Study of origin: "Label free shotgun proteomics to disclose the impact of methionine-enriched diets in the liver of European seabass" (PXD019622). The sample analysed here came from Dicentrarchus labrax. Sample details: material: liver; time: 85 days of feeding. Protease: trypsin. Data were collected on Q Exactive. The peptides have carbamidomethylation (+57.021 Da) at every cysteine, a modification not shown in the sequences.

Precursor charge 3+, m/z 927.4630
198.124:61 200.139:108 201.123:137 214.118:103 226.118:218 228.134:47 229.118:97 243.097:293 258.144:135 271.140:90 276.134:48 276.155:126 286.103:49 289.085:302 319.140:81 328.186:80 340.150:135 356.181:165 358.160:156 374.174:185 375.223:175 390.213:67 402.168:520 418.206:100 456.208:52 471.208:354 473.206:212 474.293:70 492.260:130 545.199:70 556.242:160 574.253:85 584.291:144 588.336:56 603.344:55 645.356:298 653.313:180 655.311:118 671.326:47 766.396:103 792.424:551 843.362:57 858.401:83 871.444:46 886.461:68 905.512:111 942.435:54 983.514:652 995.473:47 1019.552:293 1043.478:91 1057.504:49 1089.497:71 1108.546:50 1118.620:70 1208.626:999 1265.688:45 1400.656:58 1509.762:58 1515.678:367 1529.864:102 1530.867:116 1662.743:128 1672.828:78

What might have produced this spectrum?
[Acetyl]-MDLATVNALHYEDFVNIFGNVVEK
Conf.: 0.99

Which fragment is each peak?
200.139 is internal-NI-CO | 201.123 is internal-TV | 214.118 is internal-VN | 228.134 is internal-NI | 229.118 is internal-DL | 258.144 is y2-H2O | 271.140 is internal-GNV | 276.155 is y2 | 289.085 is b2 | 319.140 is internal-FGN | 328.186 is internal-VVE | 374.174 is a3 | 375.223 is y3 | 402.168 is b3 | 418.206 is internal-FGNV | 473.206 is b4 | 474.293 is y4 | 545.199 is internal-HYED | 556.242 is b5-H2O | 574.253 is b5 | 588.336 is y5 | 645.356 is y6 | 655.311 is b6-H2O | 792.424 is y7 | 858.401 is b8 | 905.512 is y8 | 1019.552 is y9 | 1108.546 is b10 | 1118.620 is y10 | 1265.688 is y11 | 1400.656 is b12 | 1509.762 is y13 | 1515.678 is b13 | 1662.743 is b14 | 1672.828 is y14

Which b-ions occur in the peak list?
b2, b3, b4, b5, b8, b10, b12, b13 and b14.

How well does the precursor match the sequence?
theoretical_mz=927.4582; error=+5.2 ppm.

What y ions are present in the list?
y2, y3, y4, y5, y6, y7, y8, y9, y10, y11, y13 and y14.